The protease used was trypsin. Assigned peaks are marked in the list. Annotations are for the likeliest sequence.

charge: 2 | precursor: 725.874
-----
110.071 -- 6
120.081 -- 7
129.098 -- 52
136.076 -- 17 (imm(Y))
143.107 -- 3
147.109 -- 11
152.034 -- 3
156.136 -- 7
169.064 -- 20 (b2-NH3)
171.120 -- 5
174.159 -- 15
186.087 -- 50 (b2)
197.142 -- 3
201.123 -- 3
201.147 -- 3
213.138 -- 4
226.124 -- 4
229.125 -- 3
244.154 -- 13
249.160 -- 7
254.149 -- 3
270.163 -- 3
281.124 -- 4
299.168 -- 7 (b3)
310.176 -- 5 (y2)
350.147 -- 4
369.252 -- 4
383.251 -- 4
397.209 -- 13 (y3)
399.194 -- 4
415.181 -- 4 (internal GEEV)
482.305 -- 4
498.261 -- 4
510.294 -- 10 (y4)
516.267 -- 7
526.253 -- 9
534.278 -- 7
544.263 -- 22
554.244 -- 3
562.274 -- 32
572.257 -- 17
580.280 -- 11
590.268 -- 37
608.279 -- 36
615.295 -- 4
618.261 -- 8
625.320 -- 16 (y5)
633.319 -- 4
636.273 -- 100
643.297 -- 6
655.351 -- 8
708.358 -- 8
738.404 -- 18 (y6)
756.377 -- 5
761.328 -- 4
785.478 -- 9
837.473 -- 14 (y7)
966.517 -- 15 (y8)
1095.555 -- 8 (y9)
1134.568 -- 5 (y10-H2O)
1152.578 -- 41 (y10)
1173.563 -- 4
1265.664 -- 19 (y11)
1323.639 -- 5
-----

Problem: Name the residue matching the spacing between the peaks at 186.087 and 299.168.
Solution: Peak-to-peak difference 113.081; matches leucine or isoleucine (L/I), residue mass 113.084.

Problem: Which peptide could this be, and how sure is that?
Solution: {"GQLGEEVIDISYK": "secure, 99%"}

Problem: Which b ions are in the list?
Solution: b2 and b3.